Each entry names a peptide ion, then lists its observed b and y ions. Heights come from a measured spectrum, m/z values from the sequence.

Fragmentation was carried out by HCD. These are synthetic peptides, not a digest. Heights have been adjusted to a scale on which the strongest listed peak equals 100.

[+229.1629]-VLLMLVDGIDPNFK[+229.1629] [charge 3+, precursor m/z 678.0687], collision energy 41
329.239		26 b1
367.724		11 y4(2+)
376.276		43 y1
442.323		38 b2
523.344		37 y2
555.407		73 b3
637.387		31 y3
686.447		100 b4
734.440		68 y4
799.531		52 b5
849.467		10 y5
898.600		8 b6
1013.627		8 b7
1070.648		8 b8
1134.599		1 y8

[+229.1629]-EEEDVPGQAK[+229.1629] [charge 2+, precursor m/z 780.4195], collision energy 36
359.213		15 b1
376.276		17 y1
447.313		17 y2
488.255		19 b2
617.298		10 b3
729.446		83 y5
732.325		100 b4
828.514		22 y6
831.393		40 b5
943.541		7 y7
1113.526		8 b8
1184.563		8 b9
1201.626		8 y9

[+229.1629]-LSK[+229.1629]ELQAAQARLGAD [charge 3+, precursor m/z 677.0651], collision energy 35
343.254		20 b1
458.797		100 b4(2+)
515.339		60 b5(2+)
579.368		100 b6(2+)
614.887		60 b7(2+)
650.405		60 b8(2+)
714.435		40 b9(2+)
801.421		20 y8
843.970		40 y14(2+)
872.458		40 y9
1000.517		20 y10
1113.601		20 y11

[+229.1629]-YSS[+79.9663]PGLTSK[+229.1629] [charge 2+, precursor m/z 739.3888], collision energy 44
376.276		54 y1
393.234		100 b1
463.308		61 y2
480.266		41 b2
564.355		54 y3
677.440		13 y4
734.461		14 y5
831.514		57 y6

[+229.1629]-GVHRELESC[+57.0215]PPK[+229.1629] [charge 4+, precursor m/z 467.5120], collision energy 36
237.168		15 y2(2+)
285.694		40 y3(2+)
307.854		3 b6(3+)
340.214		3 b4(2+)
350.868		9 b7(3+)
376.276		67 y1
379.879		9 b8(3+)
386.260		7 b2
404.735		6 b5(2+)
461.277		10 b6(2+)
473.328		100 y2
525.798		37 b7(2+)
569.314		31 b8(2+)
594.810		5 y8(2+)
649.330		22 b9(2+)

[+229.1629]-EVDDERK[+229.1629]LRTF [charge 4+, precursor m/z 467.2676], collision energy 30
350.564		4 y6(3+)
359.213		2 b1
393.578		100 y7(3+)
431.921		15 y8(3+)
447.292		2 y5(2+)
458.281		2 b2
503.286		1 y10(3+)
573.308		6 b3
688.335		22 b4

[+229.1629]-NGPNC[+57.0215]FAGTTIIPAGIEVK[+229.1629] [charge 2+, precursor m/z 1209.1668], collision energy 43
344.213		85 b1
376.276		100 y1
401.235		45 b2
475.344		62 y2
498.287		8 b3
604.387		33 y3
612.330		35 b4
717.471		8 y4
772.361		36 b5
774.492		18 y5
845.529		7 y6
919.429		29 b6
942.582		63 y7
990.466		23 b7
1047.488		18 b8
1055.666		7 y8
1148.536		13 b9
1249.583		24 b10
1362.667		10 b11

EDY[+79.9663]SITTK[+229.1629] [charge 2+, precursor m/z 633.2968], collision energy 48
245.077		28 b2
376.276		77 y1
477.323		68 y2
488.106		8 b3
575.138		1 b4
578.371		100 y3
691.455		10 y4
778.487		5 y5

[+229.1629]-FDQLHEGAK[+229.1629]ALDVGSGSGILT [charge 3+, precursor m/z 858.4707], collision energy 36
120.066		6 y1
233.150		35 y2
377.239		8 b1
435.737		40 b5(2+)
492.266		54 b2
500.258		37 b6(2+)
528.769		17 b7(2+)
564.288		9 b8(2+)
620.324		40 b3
733.408		65 b4
742.917		34 b9(2+)
778.435		29 b10(2+)
834.977		22 b11(2+)
870.467		15 b5
892.491		100 b12(2+)
942.025		18 b13(2+)
970.536		14 b14(2+)
999.510		11 b6
1014.052		6 b15(2+)
1042.562		9 b16(2+)
1056.531		3 b7
1086.078		8 b17(2+)
1114.589		46 b18(2+)
1127.568		5 b8
1171.131		5 b19(2+)

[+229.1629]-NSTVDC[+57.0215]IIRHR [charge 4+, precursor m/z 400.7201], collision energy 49
175.119		100 y1
234.643		6 y3(2+)
291.185		2 y4(2+)
312.178		19 y2
344.213		86 b1
347.727		2 y5(2+)
427.743		10 y6(2+)
431.245		41 b2
468.279		2 y3
485.256		5 y7(2+)
532.293		13 b3
581.363		2 y4

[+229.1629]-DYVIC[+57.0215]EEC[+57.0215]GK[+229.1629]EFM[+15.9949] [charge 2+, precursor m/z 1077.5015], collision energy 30
166.053		4 y1
313.122		2 y2
345.197		91 b1
508.260		61 b2
607.329		100 b3
720.413		65 b4
799.422		8 y4
856.444		10 y5
856.923		48 b10(2+)
880.444		18 b5
921.444		85 b11(2+)
994.979		62 b12(2+)
1009.486		24 b6
1016.474		10 y6
1138.529		20 b7
1145.517		8 y7
1274.559		6 y8
1298.559		6 b8
1355.581		5 b9
1434.590		14 y9
1547.674		10 y10
1646.743		2 y11
1809.806		2 y12

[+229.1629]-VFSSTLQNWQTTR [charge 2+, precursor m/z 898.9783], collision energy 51
175.119		59 y1
276.167		16 y2
329.239		100 b1
377.214		7 y3
476.307		44 b2
505.273		4 y4
563.339		36 b3
650.371		34 b4
691.352		4 y5
751.419		25 b5
805.395		2 y6
864.503		5 b6
992.561		2 b7